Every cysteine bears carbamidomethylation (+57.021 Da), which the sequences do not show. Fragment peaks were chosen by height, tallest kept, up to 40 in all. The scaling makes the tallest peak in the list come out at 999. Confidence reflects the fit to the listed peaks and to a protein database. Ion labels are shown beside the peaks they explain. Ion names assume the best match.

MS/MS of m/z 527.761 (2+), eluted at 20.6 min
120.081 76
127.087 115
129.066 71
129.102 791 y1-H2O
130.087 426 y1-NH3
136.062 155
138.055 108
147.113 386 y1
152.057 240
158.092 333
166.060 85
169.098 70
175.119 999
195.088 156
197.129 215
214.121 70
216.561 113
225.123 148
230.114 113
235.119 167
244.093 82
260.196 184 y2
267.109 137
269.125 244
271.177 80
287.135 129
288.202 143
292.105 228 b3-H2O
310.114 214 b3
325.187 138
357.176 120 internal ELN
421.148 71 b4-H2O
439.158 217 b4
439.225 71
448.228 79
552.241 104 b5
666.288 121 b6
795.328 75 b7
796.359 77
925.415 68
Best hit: GDHELNEIK
Posterior probability: 99%
Formula: C44H71N13O17
Monoisotopic mass: 1053.5091 Da
Share of listed intensity explained: 40%
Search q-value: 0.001
From protein: Proline--tRNA ligase (proS, B4F249)
Organism: Proteus mirabilis
Observed mass: 1053.507 Da
Residues whose order the peaks leave open: G1-H3

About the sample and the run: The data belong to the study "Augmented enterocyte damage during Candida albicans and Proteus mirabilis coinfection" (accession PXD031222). Species in the dataset: Candida albicans and Proteus mirabilis HI4320. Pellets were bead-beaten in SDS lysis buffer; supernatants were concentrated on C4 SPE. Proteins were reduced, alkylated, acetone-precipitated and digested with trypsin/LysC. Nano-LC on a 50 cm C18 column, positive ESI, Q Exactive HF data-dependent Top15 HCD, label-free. The sample: strain: HI4320; medium: KBM cell culture medium; treatment: none (unconditioned medium); time: 5 h. Digested with trypsin. The peptides were measured on Q Exactive HF.